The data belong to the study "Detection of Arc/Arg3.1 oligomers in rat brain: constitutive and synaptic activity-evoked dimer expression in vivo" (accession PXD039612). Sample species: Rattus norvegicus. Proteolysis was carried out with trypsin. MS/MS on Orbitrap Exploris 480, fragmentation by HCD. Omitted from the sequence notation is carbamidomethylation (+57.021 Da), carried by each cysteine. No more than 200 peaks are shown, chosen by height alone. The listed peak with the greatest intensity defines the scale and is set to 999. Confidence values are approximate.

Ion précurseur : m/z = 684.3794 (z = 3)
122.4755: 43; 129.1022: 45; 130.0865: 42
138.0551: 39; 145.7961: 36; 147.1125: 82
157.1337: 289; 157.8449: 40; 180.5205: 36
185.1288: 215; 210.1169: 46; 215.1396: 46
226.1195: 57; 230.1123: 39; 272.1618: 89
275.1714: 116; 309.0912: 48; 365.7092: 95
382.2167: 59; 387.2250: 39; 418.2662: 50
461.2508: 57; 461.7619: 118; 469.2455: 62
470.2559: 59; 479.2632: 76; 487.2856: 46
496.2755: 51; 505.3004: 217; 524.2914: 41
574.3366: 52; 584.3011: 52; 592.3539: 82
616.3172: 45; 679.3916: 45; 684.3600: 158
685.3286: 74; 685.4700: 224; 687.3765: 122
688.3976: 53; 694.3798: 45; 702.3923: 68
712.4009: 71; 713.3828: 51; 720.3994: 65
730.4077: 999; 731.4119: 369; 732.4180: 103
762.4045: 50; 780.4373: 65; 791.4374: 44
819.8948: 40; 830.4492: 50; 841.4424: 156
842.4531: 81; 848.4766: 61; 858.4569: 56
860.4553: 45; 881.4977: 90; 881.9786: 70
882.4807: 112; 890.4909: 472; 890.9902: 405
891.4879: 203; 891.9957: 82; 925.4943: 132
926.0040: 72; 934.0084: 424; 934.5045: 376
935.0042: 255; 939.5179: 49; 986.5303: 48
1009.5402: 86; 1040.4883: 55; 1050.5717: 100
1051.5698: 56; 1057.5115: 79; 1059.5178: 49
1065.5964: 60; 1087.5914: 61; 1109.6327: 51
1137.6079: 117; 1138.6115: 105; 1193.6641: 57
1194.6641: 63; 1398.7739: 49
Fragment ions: 147.11 is y1, 418.27 is y4, 505.30 is y5, 730.41 is y7, 365.71 is y7(2+), 858.46 is y8, 986.53 is y9, 1087.59 is y10, 1398.77 is y13, 890.49 is y16(2+), 934.01 is y17(2+), 185.13 is b2, 272.16 is b3, 1065.60 is b10, 1193.66 is b11, 129.10 is y1-H2O, 130.09 is y1-NH3, 487.29 is y5-H2O, 712.40 is y7-H2O, 713.38 is y7-NH3, 841.44 is y8-NH3, 881.50 is y16-H2O(2+), 881.98 is y16-NH3(2+), 925.49 is y17-NH3(2+), 479.26 is b5-H2O, 157.13 is a2, 215.14 is LT internal, 226.12 is PQ internal, 230.11 is TQ internal, 584.30 is PQSGTL internal, 592.35 is PQRPL internal, 731.41 is y7+i, 732.42 is y7+2i, 842.45 is y8-NH3+i, 882.48 is y16-NH3(2+)+i, 890.99 is y16(2+)+i, 891.49 is y16(2+)+2i, 892.00 is y16(2+)+3i, 926.00 is y17-NH3(2+)+i, 934.50 is y17(2+)+i, 935.00 is y17(2+)+2i, 1194.66 is b11+i
Interpretation: ALSPQRPLTTQQPQSGTLK
Probability: 0.99
Other possibilities: none found
Mods: none | Calculated monoisotopic mass: 2050.1171 Da | Error: -0.4 ppm | Bond coverage: 10 of 18 | Protein match: Synapsin-2 (Syn2, Q63537) | Protein's organism: Rattus norvegicus | Precursor neutral mass: 2050.116 Da | Order not fixed by the main ion series: A1-L2, P4-R6, P7-T9, P13-Q14, G16-L18